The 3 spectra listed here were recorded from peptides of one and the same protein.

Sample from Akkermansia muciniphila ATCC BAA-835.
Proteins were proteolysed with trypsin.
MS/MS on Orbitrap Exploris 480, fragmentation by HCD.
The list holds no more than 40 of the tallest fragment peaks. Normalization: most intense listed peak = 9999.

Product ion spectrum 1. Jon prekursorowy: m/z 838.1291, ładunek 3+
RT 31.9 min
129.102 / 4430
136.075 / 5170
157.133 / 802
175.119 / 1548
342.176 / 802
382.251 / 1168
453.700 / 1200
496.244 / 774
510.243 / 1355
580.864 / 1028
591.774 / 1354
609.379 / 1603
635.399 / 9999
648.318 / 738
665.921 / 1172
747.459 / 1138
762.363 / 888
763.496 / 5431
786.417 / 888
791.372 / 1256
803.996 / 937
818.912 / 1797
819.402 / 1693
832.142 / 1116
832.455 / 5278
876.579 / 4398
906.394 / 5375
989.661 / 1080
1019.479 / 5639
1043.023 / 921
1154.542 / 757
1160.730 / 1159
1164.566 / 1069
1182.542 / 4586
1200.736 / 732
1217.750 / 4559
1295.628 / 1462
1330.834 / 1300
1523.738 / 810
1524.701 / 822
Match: SFRTSPDDIYLGGNLIKPLHLR (confidence 99%)
Ions assigned: 136.075 is Imm-Y | 175.119 is y1 | 342.176 is int. LGGN | 382.251 is y6^2 | 453.700 is b8^2 | 510.243 is b9^2 | 580.864 is y10^2 | 591.774 is b10^2 | 609.379 is y11^2 | 635.399 is y5 | 648.318 is b11^2 | 665.921 is y12^2 | 747.459 is y13^2 | 762.363 is b14^2 | 763.496 is y6 | 791.372 is b7 | 803.996 is y14^2 | 818.912 is b15^2 | 832.455 is precursor-NH3^3 | 876.579 is y7 | 906.394 is b8 | 989.661 is y8 | 1019.479 is b9 | 1154.542 is a10 | 1160.730 is y10 | 1182.542 is b10 | 1200.736 is y11-NH3 | 1217.750 is y11 | 1295.628 is b11 | 1330.834 is y12

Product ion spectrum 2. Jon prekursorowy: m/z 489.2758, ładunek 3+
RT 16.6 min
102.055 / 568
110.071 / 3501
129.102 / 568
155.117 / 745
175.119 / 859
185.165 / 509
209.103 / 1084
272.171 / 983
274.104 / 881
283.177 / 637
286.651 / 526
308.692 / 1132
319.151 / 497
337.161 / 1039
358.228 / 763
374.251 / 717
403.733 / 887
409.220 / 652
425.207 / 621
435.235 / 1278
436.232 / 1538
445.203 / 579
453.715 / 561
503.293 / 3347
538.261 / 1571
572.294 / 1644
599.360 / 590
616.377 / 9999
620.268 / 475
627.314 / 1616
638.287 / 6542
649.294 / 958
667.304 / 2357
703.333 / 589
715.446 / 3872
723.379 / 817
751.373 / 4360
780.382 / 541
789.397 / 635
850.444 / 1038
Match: HAQVSDLVIERAK (confidence 99%)
Ions assigned: 102.055 is Imm-E | 110.071 is Imm-H | 129.102 is y1-H2O | 209.103 is b2 | 308.692 is y5^2 | 319.151 is b3-H2O | 337.161 is b3 | 358.228 is y6^2 | 374.251 is y3 | 436.232 is b4 | 503.293 is y4 | 616.377 is y5 | 638.287 is b6 | 715.446 is y6 | 723.379 is a7 | 751.373 is b7 | 850.444 is b8

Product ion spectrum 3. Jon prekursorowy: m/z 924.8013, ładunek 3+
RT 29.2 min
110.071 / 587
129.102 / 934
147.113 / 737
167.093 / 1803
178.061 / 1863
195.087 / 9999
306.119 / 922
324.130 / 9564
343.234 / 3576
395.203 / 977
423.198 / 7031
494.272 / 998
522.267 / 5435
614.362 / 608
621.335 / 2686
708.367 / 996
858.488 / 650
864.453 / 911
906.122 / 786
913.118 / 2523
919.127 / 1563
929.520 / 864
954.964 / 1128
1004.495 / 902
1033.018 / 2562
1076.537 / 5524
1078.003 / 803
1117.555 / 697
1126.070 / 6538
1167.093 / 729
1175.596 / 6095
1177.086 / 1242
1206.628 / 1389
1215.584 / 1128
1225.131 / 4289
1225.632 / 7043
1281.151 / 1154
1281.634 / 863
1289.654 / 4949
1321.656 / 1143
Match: GHEVVVSGVMEQAKDNYAMLRDPVK (confidence 99%)
Ions assigned: 110.071 is Imm-H | 129.102 is y1-H2O | 147.113 is y1 | 167.093 is a2 | 195.087 is b2 | 306.119 is b3-H2O | 324.130 is b3 | 343.234 is y3 | 395.203 is a4 | 423.198 is b4 | 494.272 is a5 | 522.267 is b5 | 614.362 is y5 | 621.335 is b6 | 708.367 is b7 | 858.488 is y7 | 864.453 is b9 | 919.127 is precursor-NH3^3 | 929.520 is y8 | 954.964 is y16^2 | 1004.495 is y17^2 | 1033.018 is y18^2 | 1076.537 is y19^2 | 1117.555 is y20-NH3^2 | 1126.070 is y20^2 | 1167.093 is y21-NH3^2 | 1175.596 is y21^2 | 1206.628 is y10 | 1215.584 is b22^2 | 1225.131 is y22^2 | 1225.632 is y22^2+i | 1281.151 is y23-NH3^2 | 1289.654 is y23^2 | 1321.656 is y11

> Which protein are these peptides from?
Transcription termination factor Rho (rho, B2UR37).

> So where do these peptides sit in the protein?
GHEVVVSGVMEQAKDNYAMLRDPVK (105-129), SFRTSPDDIYLGGNLIKPLHLR (130-151), HAQVSDLVIERAK (296-308).

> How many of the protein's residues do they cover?
13% of the sequence (60 out of 474 residues).